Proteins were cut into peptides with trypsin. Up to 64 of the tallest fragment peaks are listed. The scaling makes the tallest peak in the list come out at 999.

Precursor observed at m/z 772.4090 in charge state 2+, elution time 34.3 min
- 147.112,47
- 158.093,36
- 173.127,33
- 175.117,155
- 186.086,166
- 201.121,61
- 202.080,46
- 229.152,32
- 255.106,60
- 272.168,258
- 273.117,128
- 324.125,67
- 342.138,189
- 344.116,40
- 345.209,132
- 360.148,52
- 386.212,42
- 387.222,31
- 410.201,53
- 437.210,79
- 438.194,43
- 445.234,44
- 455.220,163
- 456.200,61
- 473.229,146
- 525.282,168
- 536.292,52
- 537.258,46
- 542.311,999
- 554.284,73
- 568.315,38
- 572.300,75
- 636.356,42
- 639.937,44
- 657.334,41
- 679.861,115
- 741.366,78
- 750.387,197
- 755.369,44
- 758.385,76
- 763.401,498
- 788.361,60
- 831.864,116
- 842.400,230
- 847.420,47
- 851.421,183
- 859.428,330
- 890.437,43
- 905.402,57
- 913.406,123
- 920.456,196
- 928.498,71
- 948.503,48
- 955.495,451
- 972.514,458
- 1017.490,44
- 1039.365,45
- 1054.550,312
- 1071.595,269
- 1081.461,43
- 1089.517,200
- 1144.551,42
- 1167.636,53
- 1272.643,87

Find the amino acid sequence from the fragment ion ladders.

The precursor has m/z 772.4090 and charge 2+, which gives a neutral mass of 1542.803 Da.

The y ladder begins at 19.018 (water plus a proton) and is read from the C-terminus:
y1 175.117: +156.099 = R
y2 272.168: +97.051 = P
y4 542.311: +270.143 = a gap consistent with N + R
y5 657.334: +115.023 = D
y6 758.385: +101.051 = T
y7 859.428: +101.043 = T
y8 972.514: +113.086 = L/I
What remains between the final y ion and the whole peptide (MH+)? 571.30 = unidentified residues

b ions, from the N-terminus, starting at a proton (1.007):
b2 186.086: +185.079 = a gap consistent with A + N, or G + Q
b3 273.117: +87.031 = S
b4 360.148: +87.031 = S
b5 473.229: +113.081 = L/I
b6 572.300: +99.071 = V
b? 1272.643: +700.343 = unidentified residues
Remainder from the last b ion to MH+ minus water: 253.16 = a gap consistent with P + R

What the steps support is [185.079 Da]SSLVLTTD[270.143 Da]PR; they leave the rest open. Any L could be I.

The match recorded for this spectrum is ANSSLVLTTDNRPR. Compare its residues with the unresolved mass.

AN weighs 185.080, for the gap of 185.079.
NR weighs 270.144, for the gap of 270.143.
Total: 1542.811 Da calculated, 1542.803 Da from the precursor.

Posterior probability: 0.99
What each peak is:
- 542.311: y4
- 763.401: p-H2O 2+
- 972.514: y8
- 955.495: y8-NH3
- 859.428: y7
- 1054.550: y9-NH3
- 272.168: y2
- 842.400: y7-NH3
- 342.138: b4-H2O
- 525.282: y4-NH3
- 186.086: b2
- 455.220: b5-H2O
- 175.117: y1
- 473.229: b5
- 273.117: b3
- 679.861: y12 2+
- 1272.643: b12
- 741.366: y6-NH3
- 758.385: y6
- 572.300: b6
- 554.284: b6-H2O
- 456.200: b5-NH3
- 201.121: int SL
- 255.106: b3-H2O
- 1167.636: y10-NH3
- 360.148: b4
- 536.292: y9 2+
- 202.080: int NS
- 445.234: a5
- 636.356: y11 2+
- 657.334: y5
- 158.093: a2
- 173.127: int SL-CO
- 387.222: int SSLV